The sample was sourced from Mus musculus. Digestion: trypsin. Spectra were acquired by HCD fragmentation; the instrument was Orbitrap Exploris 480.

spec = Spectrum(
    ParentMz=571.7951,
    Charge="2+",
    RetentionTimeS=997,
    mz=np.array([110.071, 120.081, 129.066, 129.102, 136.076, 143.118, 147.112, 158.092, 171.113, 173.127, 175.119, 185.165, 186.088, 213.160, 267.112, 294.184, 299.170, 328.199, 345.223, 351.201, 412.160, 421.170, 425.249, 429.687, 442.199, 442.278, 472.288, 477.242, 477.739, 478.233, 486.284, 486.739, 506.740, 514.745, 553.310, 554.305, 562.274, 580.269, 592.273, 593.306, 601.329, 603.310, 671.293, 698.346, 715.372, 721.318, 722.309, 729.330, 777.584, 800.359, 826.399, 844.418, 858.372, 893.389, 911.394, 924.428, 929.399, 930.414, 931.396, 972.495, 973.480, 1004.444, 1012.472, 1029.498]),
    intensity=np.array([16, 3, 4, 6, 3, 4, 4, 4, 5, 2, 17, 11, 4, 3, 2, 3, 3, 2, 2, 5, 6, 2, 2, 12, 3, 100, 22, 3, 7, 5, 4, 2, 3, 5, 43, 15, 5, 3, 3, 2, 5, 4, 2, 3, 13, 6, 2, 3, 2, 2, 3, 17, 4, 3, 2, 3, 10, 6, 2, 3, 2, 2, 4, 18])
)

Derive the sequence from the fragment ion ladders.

The precursor sits at m/z 571.7951 with charge 2+, so the neutral mass is 1141.576 Da.

y-ion ladder, read starting at the C-terminus, from H2O plus a proton (19.018):
y1 175.119: +156.101 = R
y? 472.288: +297.169 = a gap (residues unknown)
y? 601.329: +129.041 = E
y? 715.372: +114.043 = N
y? 844.418: +129.046 = E
y? 1029.498: +185.080 = a gap consistent with A + N, or G + Q
From the final y ion to the full peptide (MH+): 113.08 = L/I

b series from the N-terminal end, starting value H+ (1.007):
b2 171.113: +170.106 = a gap consistent with A + V, or G + L/I
b3 299.170: +128.057 = Q
b? 671.293: +372.123 = a gap (residues unknown)

Given the precursor mass, the b ion at 171.113 and the y ion at 1029.498 break bonds that are 57.02 apart: G

That gives LGQENE{297.169}R; these steps do not settle the rest. L stands for leucine or isoleucine, which have the same mass.

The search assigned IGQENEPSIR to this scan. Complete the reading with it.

297.169 = PSI (calculated 297.169)
Its calculated mass is 1141.573 Da, and the precursor gives 1141.576.

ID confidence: 0.99
Ions assigned: 143.118 [a2], 158.092 [y1-17], 171.113 [b2], 175.119 [y1], 299.170 [b3], 472.288 [y4], 477.739 [y8-18^2], 478.233 [y8-17^2], 486.739 [y8^2], 506.740 [y9-17^2], 601.329 [y5], 671.293 [b6], 698.346 [y6-17], 715.372 [y6], 826.399 [y7-18], 844.418 [y7], 1012.472 [y9-17], 1029.498 [y9]